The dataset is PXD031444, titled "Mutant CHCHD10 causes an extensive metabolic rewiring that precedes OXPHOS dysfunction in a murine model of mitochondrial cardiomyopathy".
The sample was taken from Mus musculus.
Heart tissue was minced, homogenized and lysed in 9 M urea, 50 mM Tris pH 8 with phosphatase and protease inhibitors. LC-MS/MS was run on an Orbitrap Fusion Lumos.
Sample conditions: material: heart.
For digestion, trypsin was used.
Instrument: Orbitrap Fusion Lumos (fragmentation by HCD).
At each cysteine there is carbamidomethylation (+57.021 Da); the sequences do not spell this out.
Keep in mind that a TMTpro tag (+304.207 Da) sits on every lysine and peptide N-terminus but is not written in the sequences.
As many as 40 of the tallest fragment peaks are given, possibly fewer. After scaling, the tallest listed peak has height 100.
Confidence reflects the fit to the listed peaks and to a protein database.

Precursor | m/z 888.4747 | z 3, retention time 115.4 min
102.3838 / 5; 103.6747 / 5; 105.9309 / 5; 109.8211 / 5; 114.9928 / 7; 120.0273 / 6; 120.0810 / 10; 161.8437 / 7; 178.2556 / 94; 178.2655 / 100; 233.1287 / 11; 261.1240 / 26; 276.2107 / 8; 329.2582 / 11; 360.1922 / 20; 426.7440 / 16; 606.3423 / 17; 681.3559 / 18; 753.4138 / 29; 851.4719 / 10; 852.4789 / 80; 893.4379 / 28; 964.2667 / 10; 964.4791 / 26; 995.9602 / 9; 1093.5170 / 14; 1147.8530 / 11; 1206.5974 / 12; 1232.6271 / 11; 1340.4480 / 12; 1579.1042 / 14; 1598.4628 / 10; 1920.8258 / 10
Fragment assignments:
852.4789	b5
753.4138	b4
893.4379	y7
964.4791	y8
360.1922	internal VPY
681.3559	y5
606.3423	b3
1093.5170	y9
1206.5974	y10
120.0810	immonium F
Peptide: TAEFVPYVVFIEAPDYETLR
ID confidence: 0.90
Next best: n/a
Molecular formula: C120[13C]7H188N24[15N]2O36
Calculated mass: 2662.3855 Da
Intensity explained: 39%
Bonds covered: 8 of 19
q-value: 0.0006
From protein: MAGUK p55 subfamily member 2 (Mpp2, Q9WV34)
Protein positions: 458-477
Taxon: Mus musculus
Residues whose order the peaks leave open: T1-E3, P6-F10, P14-D15, Y16-R20